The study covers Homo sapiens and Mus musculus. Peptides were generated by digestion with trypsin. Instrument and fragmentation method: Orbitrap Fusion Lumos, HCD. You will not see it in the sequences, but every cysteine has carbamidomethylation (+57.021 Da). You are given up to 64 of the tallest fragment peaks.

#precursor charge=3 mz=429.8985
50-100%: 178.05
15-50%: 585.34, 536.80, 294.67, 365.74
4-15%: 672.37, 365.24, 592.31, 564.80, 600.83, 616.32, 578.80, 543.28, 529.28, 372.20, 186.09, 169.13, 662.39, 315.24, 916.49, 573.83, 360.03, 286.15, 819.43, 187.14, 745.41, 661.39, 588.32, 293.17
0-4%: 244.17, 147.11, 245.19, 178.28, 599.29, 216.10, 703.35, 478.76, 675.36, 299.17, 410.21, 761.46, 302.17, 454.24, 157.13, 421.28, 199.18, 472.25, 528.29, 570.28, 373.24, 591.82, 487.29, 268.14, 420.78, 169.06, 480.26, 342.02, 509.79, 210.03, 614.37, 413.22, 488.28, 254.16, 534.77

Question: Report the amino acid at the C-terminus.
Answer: Leucine or isoleucine (L/I)

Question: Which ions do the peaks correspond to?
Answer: 488.28 -> y4 | 585.34 -> y5 | 293.17 -> y5++ | 672.37 -> y6 | 819.43 -> y7 | 916.49 -> y8 | 536.80 -> y9++ | 600.83 -> y10++ | 216.10 -> b2 | 372.20 -> b3 | 616.32 -> b5 | 703.35 -> b6 | 478.76 -> b8++ | 543.28 -> b9++ | 578.80 -> b10++ | 528.29 -> y9-NH3++ | 591.82 -> y10-H2O++ | 592.31 -> y10-NH3++ | 599.29 -> b5-NH3 | 534.77 -> b9-NH3++ | 570.28 -> b10-NH3++ | 588.32 -> a5 | 675.36 -> a6 | 454.24 -> int PREA

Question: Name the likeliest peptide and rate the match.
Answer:
1. SQRPFSPREAL, probability 99%

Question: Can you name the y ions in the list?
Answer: y4, y5, y6, y7, y8, y9 and y10.

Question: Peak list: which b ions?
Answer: b2, b3, b5, b6, b8, b9 and b10.